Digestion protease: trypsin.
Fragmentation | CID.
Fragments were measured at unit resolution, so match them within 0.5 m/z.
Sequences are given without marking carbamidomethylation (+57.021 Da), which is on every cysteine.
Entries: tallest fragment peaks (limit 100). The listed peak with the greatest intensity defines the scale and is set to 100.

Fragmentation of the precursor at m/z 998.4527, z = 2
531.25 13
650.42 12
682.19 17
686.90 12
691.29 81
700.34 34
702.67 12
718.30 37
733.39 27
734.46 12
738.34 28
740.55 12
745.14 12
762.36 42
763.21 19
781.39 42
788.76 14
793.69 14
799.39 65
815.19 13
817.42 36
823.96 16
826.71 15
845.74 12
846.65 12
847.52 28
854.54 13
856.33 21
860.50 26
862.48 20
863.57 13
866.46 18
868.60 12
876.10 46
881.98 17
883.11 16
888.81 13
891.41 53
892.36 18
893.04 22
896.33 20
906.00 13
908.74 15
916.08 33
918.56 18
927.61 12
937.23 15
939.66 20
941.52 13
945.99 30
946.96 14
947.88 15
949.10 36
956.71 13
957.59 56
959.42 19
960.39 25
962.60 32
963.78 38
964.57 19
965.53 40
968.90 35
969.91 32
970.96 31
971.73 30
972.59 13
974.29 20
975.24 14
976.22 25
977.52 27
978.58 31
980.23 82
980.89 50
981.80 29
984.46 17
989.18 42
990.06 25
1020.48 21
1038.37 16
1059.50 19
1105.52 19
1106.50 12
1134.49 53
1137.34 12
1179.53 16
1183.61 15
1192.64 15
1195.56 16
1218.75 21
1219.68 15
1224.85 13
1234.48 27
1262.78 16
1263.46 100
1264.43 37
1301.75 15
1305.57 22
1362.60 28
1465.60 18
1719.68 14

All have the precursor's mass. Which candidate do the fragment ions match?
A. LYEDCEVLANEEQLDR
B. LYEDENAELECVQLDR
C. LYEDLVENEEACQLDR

Option C.

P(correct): 99%
Labelled peaks: 531.25 y4; 691.29 y5; 733.39 b6; 734.46 b6 M+1; 738.34 y12^2+; 762.36 y6; 763.21 y6 M+1; 860.50 y14^2+; 862.48 b7; 863.57 b7 M+1; 891.41 y7; 892.36 y7 M+1; 959.42 b8-NH3; 989.18 precursor-H2O^2+; 1020.48 y8; 1105.52 b9; 1106.50 b9 M+1; 1134.49 y9; 1234.48 b10; 1263.46 y10; 1264.43 y10 M+1; 1305.57 b11; 1362.60 y11; 1465.60 b12; 1719.68 y14